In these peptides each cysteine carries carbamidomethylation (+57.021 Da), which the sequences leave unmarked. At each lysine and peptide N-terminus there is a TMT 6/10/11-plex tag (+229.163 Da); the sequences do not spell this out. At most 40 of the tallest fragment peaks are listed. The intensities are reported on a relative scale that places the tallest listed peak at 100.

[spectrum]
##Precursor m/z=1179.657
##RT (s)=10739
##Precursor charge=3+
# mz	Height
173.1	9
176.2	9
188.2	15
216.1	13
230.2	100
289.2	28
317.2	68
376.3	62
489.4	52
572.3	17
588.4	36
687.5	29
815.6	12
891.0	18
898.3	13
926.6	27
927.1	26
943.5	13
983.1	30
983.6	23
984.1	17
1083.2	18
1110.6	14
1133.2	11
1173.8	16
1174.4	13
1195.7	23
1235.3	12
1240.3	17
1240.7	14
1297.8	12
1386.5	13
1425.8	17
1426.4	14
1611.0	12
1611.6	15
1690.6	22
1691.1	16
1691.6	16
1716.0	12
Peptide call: SPASIEELRPLEAASAILSQADNEQVVLK - firm
Theoretical neutral mass: 3535.9503 Da
Bond coverage: 12 of 28
Taxon: Mus musculus
Observed mass: 3535.949 Da
Peak identities: 289.2 a1, 317.2 b1, 376.3 y1, 489.4 y2, 572.3 b4, 588.4 y3, 687.5 y4, 815.6 y5, 891.0 b15(2+), 926.6 b16(2+) or y6-18, 943.5 b7, 983.1 b17(2+), 1083.2 b19(2+), 1195.7 b9-17, 1240.3 b22(2+), 1297.8 y22(2+), 1425.8 b25(2+), 1611.0 y28(2+)

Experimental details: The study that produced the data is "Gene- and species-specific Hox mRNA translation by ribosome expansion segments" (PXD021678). The sample was obtained from Mus musculus. Sample conditions: strain: FVB; material: embryo lysate; time: embryonic day 11.5; extract: 4xS1m aptamer RNA pulldown, RNase A eluate. Digested with trypsin. Tandem mass spectra were obtained on LTQ Orbitrap Elite by means of HCD fragmentation. Fragments were measured at unit resolution, so match them within 0.5 m/z.